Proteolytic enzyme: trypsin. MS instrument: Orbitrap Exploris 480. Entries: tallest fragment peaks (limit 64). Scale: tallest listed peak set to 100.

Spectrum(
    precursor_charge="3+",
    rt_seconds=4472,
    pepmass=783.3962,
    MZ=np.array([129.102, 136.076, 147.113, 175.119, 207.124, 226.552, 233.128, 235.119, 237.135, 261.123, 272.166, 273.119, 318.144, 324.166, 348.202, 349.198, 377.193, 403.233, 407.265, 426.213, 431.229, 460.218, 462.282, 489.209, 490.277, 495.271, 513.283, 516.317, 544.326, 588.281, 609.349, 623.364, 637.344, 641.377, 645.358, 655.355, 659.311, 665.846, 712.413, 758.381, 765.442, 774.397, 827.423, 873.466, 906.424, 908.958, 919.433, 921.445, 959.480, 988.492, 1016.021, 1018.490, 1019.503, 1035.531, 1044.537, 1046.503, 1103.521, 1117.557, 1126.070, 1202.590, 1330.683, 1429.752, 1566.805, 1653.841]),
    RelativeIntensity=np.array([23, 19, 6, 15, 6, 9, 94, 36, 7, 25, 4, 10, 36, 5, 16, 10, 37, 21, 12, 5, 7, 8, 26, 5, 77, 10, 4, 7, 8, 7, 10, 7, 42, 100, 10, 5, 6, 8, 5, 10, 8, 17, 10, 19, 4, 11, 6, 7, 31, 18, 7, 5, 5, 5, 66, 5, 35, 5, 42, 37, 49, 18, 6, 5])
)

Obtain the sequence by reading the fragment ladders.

From precursor m/z 783.3962 and charge 3+, the neutral mass comes to 2347.167 Da.

From the C-terminus, the y series, with water plus one proton (19.018) as its origin:
y1 175.119: +156.101 = R
y3 403.233: +228.114 = a gap that fits D + L/I, or E + V (order open)
y4 516.317: +113.084 = L/I
y5 645.358: +129.041 = E
y6 774.397: +129.039 = E
y7 873.466: +99.069 = V
y8 988.492: +115.026 = D
y9 1103.521: +115.029 = D
y10 1202.590: +99.069 = V
y11 1330.683: +128.093 = K
y12 1429.752: +99.069 = V
y13 1566.805: +137.053 = H
y14 1653.841: +87.036 = S
Last y ion to MH+: 694.33 = unidentified residues

Here is the b series, read from the N-terminus and starting from a proton (1.007):
b2 261.123: +260.116 = a gap that fits L/I + M(+15.99), or P + Y (order open)
b3 318.144: +57.021 = G
b4 431.229: +113.085 = L/I
b(n) 919.433: +488.204 = unidentified residues
b(n) 1018.490: +99.057 = V

Given the precursor mass, the b ion at 431.229 and the y ion at 1653.841 break bonds that are 264.11 apart: a gap that fits T + Y (order open)

Sequence with mass gaps: <260.116>GL<264.11>SHVKVDDVEEL<228.114>R. Any L could be I.

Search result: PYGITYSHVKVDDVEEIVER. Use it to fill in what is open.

PY weighs 260.116, for the gap of 260.116.
TY weighs 264.111, for the gap of 264.11.
VE weighs 228.111, for the gap of 228.114.
The peptide's calculated mass is 2347.170 Da.

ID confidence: 99%
Peak identities: 175.119 y1 +R, 403.233 y3 +VE, 516.317 y4 +I, 645.358 y5 +E, 774.397 y6 +E, 873.466 y7 +V, 988.492 y8 +D, 1103.521 y9 +D, 1202.590 y10 +V, 1330.683 y11 +K, 665.846 y11++, 1429.752 y12 +V, 1566.805 y13 +H, 1653.841 y14 +S, 827.423 y14++, 908.958 y15++ +Y, 959.480 y16++ +T, 1016.021 y17++ +I, 1044.537 y18++ +G, 1126.070 y19++ +Y, 261.123 b2 +PY, 318.144 b3 +G, 431.229 b4 +I, 919.433 b8, 460.218 b8++, 1018.490 b9 +V, 1035.531 y18-H2O++, 1117.557 y19-NH3++, 233.128 a2, 237.135 int(HV), 324.166 int(SHV), 489.209 int(TYSH), 136.076 immonium Y, 1019.503 b9 isotope